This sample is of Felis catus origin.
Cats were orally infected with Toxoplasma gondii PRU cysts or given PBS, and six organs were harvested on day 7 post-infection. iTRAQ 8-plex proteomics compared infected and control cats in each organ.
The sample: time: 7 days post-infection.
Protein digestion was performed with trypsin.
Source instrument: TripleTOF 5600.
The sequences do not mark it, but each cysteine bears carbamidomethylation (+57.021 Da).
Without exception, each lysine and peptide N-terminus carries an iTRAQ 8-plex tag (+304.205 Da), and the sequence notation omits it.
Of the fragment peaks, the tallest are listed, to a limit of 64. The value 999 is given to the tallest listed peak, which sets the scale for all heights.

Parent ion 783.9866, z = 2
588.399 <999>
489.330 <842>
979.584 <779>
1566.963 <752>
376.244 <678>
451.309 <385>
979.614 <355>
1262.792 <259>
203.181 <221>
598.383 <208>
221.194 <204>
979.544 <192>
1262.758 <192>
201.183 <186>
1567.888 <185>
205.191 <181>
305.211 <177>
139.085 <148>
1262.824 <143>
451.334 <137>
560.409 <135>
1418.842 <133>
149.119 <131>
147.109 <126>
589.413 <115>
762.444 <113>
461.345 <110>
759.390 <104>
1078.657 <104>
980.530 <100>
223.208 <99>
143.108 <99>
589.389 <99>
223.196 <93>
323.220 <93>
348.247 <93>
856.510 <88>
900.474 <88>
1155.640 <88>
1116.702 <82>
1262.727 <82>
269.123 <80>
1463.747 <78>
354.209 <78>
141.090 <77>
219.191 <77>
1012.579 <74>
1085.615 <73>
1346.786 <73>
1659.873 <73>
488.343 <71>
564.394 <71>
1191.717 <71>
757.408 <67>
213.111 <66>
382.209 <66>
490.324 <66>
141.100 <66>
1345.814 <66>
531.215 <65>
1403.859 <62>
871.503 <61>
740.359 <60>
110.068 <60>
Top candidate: ALVPGNIFK - 0.90
Chemical formula: C60[13C]14H123N17[15N]2O17
Theoretical neutral mass: 1565.9755 Da
Precursor error: -10.7 ppm
Backbone bonds with an ion: 6 of 8
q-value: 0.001
Organism: Felis catus
Peak labels:
int PGN: 269.123
cleaved tag: 305.211
a1: 348.247
b1: 376.244
y1: 451.309
a2: 461.345
b2: 489.330
a3: 560.409
b3: 588.399
y2: 598.383
b6: 856.510
y6: 979.584
y7: 1078.657
y8: 1191.717
p: 1566.963